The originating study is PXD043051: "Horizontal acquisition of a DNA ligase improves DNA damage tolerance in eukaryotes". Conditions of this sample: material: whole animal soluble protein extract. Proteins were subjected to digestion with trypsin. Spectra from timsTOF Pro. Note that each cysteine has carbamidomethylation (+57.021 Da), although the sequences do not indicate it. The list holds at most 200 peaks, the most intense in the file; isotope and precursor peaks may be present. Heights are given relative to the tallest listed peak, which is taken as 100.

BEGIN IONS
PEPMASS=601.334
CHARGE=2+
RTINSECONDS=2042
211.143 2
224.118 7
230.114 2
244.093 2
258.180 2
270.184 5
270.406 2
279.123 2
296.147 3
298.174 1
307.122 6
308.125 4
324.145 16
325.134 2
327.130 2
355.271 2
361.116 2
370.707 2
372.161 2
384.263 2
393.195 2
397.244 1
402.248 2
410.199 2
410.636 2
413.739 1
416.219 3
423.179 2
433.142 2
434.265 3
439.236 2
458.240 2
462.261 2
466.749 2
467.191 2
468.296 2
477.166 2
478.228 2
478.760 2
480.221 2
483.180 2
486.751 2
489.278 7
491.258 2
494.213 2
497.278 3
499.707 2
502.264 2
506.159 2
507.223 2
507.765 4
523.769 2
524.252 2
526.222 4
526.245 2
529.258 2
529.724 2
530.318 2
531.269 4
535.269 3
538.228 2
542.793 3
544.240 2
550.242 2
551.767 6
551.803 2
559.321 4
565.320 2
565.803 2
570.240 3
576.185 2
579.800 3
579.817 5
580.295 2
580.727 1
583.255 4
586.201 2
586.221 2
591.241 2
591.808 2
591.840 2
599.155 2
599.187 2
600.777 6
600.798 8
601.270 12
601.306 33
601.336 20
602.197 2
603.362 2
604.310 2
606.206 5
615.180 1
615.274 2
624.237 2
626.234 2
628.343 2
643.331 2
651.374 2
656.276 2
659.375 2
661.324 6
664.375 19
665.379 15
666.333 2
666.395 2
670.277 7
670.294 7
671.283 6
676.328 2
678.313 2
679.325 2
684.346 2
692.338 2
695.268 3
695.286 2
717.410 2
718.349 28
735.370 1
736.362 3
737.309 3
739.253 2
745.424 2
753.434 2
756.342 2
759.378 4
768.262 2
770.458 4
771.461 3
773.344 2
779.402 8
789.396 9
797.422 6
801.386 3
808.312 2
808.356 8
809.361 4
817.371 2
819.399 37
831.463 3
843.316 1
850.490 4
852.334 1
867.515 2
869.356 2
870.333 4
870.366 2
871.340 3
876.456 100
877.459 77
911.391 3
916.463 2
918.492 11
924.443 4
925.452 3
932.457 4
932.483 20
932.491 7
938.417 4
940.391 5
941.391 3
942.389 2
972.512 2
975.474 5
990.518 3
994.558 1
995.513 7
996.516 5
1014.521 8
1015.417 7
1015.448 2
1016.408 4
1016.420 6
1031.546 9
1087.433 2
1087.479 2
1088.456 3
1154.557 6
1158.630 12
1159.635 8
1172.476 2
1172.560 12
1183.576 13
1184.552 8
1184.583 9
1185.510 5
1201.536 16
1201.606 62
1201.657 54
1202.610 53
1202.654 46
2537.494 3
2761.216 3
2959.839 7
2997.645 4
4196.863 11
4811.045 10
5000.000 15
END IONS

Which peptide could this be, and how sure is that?
VAVITGGDSGIGR - 99%

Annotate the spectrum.
270.18 (b3); 402.25 (y4); 410.20 (y9++); 458.24 (y10-NH3++); 466.75 (y10++); 489.28 (y5); 507.77 (y11-NH3++); 542.79 (y12-H2O++); 551.80 (y12++); 601.34 (p++); 604.31 (y6); 661.32 (y7); 718.35 (y8); 801.39 (y9-H2O); 819.40 (y9); 932.48 (y10); 1014.52 (y11-NH3); 1031.55 (y11); 1201.66 (p); 1202.65 (p isotope)

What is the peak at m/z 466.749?
The peak at m/z 466.749 is the ion y10++, which here means the last 10 residues (ITGGDSGIGR), charge 2+.

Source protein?
Uncharacterized protein (EDS130_LOCUS11197, A0A814BG50, Adineta ricciae), residues 54 to 66; it is shared, with other genes numbering 7.